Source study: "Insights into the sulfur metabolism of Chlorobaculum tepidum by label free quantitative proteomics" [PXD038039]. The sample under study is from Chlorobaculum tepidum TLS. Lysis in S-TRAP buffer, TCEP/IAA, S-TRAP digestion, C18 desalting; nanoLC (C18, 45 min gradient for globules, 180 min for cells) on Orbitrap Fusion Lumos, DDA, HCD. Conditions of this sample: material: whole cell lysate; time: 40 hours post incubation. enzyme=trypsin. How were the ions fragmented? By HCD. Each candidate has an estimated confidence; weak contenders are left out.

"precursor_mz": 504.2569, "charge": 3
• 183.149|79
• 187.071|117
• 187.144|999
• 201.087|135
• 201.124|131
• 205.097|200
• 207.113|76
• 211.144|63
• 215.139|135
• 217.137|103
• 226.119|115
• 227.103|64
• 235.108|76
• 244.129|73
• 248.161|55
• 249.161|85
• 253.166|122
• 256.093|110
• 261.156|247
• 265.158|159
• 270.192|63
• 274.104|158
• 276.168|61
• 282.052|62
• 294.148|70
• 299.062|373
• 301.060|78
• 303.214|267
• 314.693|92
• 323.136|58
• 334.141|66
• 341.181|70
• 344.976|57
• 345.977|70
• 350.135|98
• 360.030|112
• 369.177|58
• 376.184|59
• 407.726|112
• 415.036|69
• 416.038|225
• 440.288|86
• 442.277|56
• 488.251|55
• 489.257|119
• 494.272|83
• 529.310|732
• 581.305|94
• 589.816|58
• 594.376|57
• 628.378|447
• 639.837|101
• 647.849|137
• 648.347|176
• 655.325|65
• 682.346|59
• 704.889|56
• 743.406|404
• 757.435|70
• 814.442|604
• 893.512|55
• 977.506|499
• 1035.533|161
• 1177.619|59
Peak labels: 303.214 -> y2 +KR | 529.310 -> y4 +PE | 265.158 -> y4^2+ | 628.378 -> y5 +V | 314.693 -> y5^2+ | 743.406 -> y6 +D | 814.442 -> y7 +A | 407.726 -> y7^2+ | 977.506 -> y8 +Y | 489.257 -> y8^2+ | 1177.619 -> y10 +SL | 682.346 -> y12^2+ +GE | 205.097 -> b2 +FG | 334.141 -> b3 +E | 256.093 -> GES-H2O internal | 274.104 -> GES internal | 350.135 -> YAD internal
Candidate: FGESLYADVPEKR
Assignment confidence: 0.99
Formula: C68H103N17O22 | Monoisotopic mass: 1509.7464 Da | Error: +1.7 ppm | Share of listed intensity explained: 43% | Cleavages seen: 9 of 12 | Species: Chlorobaculum tepidum